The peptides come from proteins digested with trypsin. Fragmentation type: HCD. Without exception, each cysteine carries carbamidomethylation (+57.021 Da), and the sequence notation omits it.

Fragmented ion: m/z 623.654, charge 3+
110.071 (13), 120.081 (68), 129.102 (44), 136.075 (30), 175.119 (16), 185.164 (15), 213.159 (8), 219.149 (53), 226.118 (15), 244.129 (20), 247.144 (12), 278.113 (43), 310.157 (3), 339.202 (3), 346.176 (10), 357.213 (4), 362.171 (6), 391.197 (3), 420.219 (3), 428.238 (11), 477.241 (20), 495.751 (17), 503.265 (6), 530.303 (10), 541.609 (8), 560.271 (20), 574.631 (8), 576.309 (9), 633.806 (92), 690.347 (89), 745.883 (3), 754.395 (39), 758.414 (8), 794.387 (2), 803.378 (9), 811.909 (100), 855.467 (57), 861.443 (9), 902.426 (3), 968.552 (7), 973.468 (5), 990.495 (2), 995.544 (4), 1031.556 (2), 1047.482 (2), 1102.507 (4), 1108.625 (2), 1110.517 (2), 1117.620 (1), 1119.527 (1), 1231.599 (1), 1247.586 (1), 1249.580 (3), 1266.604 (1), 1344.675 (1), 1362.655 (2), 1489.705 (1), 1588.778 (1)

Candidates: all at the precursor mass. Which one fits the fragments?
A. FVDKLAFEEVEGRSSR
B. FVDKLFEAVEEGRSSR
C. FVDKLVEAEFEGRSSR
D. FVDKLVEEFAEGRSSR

B - FVDKLFEAVEEGRSSR.

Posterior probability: 0.99
Fragment annotation:
y1	175.12
y6^2	346.18
y9	990.50
y9^2	495.75
y10	1119.53
y10^2	560.27
y11	1266.60
y11^2	633.81
y12^2	690.35
y13^2	754.40
y13^3	503.27
y14^2	811.91
y14^3	541.61
y15^2	861.44
y15^3	574.63
b2	247.14
b3	362.17
y8-NH3	902.43
y9-NH3	973.47
y10-NH3	1102.51
y11-NH3	1249.58
y12-NH3	1362.66
y13-NH3^2	745.88
b9-H2O	1031.56
a2	219.15
DK internal	244.13
DKL internal	357.21
immonium F	120.08